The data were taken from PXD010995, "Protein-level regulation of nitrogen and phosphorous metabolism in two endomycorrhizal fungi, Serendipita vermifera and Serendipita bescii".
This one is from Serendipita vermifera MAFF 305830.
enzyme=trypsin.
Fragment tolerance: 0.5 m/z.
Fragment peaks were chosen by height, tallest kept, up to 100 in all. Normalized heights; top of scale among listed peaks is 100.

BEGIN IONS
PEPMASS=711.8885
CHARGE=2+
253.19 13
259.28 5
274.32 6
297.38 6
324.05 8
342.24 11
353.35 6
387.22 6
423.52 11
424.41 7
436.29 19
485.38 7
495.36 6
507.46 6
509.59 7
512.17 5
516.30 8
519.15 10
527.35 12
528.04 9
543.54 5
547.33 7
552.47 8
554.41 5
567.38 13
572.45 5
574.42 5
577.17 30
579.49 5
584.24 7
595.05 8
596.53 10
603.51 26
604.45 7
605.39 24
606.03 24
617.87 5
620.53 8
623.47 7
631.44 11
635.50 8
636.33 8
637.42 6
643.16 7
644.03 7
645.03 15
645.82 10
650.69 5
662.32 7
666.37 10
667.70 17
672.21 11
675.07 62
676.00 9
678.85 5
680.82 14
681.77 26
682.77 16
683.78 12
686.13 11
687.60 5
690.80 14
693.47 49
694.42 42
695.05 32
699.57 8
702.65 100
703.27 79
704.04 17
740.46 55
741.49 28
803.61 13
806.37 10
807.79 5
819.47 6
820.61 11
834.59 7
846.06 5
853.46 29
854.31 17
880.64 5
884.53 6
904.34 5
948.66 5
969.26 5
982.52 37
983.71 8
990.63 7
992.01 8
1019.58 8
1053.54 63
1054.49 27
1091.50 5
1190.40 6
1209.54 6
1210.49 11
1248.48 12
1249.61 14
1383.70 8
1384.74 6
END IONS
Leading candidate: VNGVAELHSELVR (prob. 99%)
Modified residues: none | Monoisotopic mass: 1421.7627 Da | Mass error: -0.2 ppm | Matched intensity: 34% | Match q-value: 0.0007 | Species: Serendipita vermifera | Order taken from the database: H8-S9, V12-R13
Ion assignments: 274.32 y2; 387.22 y3; 516.30 y4; 740.46 y6; 853.46 y7; 982.52 y8; 1053.54 y9; 527.35 y9 2+; 577.17 y10 2+; 605.39 y11 2+; 662.32 y12 2+; 253.19 b3-H2O; 666.37 b7-NH3; 342.24 a4; 702.65 prec-H2O 2+; 741.49 y6 isotope; 854.31 y7 isotope; 983.71 y8 isotope; 1054.49 y9 isotope